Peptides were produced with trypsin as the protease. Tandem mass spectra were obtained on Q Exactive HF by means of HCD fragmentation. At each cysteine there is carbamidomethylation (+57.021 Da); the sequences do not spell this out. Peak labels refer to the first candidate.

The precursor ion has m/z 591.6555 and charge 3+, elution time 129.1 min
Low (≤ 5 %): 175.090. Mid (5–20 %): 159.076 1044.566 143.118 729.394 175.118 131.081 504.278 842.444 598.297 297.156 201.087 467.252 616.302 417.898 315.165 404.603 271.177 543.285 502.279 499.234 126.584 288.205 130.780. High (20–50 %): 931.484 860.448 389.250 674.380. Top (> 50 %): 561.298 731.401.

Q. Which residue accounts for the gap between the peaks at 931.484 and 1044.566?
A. That is a gap of 113.082, so it matches leucine or isoleucine (L/I) (residue mass 113.084).

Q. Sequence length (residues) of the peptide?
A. 18 residues.

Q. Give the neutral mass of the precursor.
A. The neutral mass is 1771.945 Da, from (m/z − 1.00728) × 3.

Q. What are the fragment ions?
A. 175.118 -> y1 +R, 288.205 -> y2 +L, 389.250 -> y3 +T, 504.278 -> y4 +D, 561.298 -> y5 +G, 674.380 -> y6 +I, 731.401 -> y7 +G, 860.448 -> y8 +E, 931.484 -> y9 +A, 1044.566 -> y10 +L, 159.076 -> b2 +SA, 315.165 -> b4 +VG, 729.394 -> b8, 271.177 -> y2-NH3, 543.285 -> y5-H2O, 842.444 -> y8-H2O, 297.156 -> b4-H2O, 598.297 -> b7-H2O, 131.081 -> a2, 201.087 -> internal AE

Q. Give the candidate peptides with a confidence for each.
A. SAVGLGMLLAEGIGDTLR
P(correct): 99%

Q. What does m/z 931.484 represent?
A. The peak at m/z 931.484 is assigned to y9, which represents the last 9 residues (AEGIGDTLR), charge 1+.

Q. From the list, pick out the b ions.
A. b2, b4 and b8.

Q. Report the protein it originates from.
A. 4-hydroxy-3-methylbut-2-en-1-yl diphosphate synthase (flavodoxin) (ispG, A0A380C7C0, Shewanella algae), residues 235 to 252 (not unique: other genes encoding it, 1).

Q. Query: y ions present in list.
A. y1, y2, y3, y4, y5, y6, y7, y8, y9 and y10.